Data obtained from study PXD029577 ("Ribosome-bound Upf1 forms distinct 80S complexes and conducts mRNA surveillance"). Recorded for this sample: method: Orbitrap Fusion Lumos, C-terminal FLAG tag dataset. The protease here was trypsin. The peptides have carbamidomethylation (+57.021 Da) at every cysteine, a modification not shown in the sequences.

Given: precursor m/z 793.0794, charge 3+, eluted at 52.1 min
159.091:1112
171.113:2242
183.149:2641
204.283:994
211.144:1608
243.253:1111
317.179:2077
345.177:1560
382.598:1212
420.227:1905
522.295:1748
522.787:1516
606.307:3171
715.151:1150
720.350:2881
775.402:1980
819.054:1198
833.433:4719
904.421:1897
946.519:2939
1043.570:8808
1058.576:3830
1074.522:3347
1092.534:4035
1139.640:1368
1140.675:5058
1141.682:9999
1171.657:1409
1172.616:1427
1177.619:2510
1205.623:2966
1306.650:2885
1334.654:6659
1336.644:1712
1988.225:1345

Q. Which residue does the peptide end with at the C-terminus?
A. Lysine, i.e. K.

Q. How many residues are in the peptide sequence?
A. The peptide has 20 residues.

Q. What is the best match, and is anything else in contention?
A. {"VALYGRDESTLEPLLNWCLK": "99%"}

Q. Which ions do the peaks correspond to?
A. 159.09 W immonium; 171.11 b(2); 183.15 int(PL-CO); 211.14 int(PL); 420.23 y(3); 522.30 y(8)++; 606.31 y(4); 720.35 y(5); 833.43 y(6); 946.52 y(7); 1043.57 y(8); 1074.52 b(10)-H2O; 1092.53 b(10); 1172.62 y(9); 1177.62 a(11); 1205.62 b(11); 1334.65 b(12)

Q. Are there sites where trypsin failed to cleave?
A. 1 altogether: after R6.

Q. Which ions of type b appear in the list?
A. b2, b10, b11 and b12.